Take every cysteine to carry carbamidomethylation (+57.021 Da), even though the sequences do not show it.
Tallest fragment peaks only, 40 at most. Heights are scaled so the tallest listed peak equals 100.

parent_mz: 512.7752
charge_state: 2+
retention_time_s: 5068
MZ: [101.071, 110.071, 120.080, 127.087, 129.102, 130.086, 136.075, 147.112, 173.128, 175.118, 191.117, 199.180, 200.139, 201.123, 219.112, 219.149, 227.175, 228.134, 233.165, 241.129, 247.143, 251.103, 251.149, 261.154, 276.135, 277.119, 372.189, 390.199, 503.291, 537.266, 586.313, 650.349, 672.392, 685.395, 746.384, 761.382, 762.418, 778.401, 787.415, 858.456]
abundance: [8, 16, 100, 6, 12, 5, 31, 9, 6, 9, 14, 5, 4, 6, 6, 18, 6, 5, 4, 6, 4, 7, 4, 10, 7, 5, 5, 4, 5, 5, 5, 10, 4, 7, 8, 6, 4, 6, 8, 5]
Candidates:
1) VFQLFENK (confident)
Modifications: none | Formula: C49H73N11O13 | Theoretical neutral mass: 1023.5389 Da | Precursor mass error: -3.0 ppm | Explained intensity: 56% | Bonds covered: 6 of 7 | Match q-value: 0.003 | Neutral mass: 1023.536 Da | Specificity: one end was not made by the enzyme
Ion assignments:
m/z 101.071: Q immonium
m/z 120.080: F immonium
m/z 129.102: y1-H2O+
m/z 130.086: y1-NH3+
m/z 147.112: y1+
m/z 219.149: a2+
m/z 247.143: b2+
m/z 261.154: y2+
m/z 276.135: internal-FQ
m/z 277.119: internal-FE
m/z 372.189: y3-H2O+
m/z 390.199: y3+
m/z 537.266: y4+
m/z 650.349: y5+
m/z 746.384: b6-H2O+
m/z 761.382: y6-NH3+
m/z 778.401: y6+

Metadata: The sample was digested using trypsin. Tandem mass spectra were obtained by HCD.